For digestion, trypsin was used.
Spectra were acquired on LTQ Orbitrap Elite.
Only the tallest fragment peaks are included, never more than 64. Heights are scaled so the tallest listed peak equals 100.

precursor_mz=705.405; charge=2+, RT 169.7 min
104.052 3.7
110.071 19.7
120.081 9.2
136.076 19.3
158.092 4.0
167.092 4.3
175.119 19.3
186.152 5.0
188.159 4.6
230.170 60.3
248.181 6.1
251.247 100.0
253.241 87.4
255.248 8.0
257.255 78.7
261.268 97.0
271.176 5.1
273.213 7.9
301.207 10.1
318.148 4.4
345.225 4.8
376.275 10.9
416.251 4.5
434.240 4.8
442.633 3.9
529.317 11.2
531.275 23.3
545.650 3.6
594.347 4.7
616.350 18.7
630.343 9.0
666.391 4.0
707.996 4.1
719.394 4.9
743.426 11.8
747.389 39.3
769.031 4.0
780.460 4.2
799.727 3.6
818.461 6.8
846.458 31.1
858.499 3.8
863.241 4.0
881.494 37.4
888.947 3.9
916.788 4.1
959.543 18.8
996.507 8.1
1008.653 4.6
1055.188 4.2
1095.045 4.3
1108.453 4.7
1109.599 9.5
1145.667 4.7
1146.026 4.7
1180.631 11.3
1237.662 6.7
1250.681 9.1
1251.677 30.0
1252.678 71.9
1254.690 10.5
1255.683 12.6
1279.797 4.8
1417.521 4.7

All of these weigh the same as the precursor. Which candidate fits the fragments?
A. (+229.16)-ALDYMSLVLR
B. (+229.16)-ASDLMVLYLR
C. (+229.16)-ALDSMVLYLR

Best fit: C

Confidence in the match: high
Annotation: 230.170 -> cleaved tag, 747.389 -> b5, 881.494 -> y7, 846.458 -> b6, 136.076 -> Imm-Y, 175.119 -> y1, 959.543 -> b7, 616.350 -> b4, 529.317 -> b3, 301.207 -> b1, 1109.599 -> y9, 996.507 -> y8, 273.213 -> a1, 818.461 -> a6, 271.176 -> y2-NH3, 719.394 -> a5, 434.240 -> y3-NH3, 318.148 -> internal SMV, 158.092 -> y1-NH3, 104.052 -> Imm-M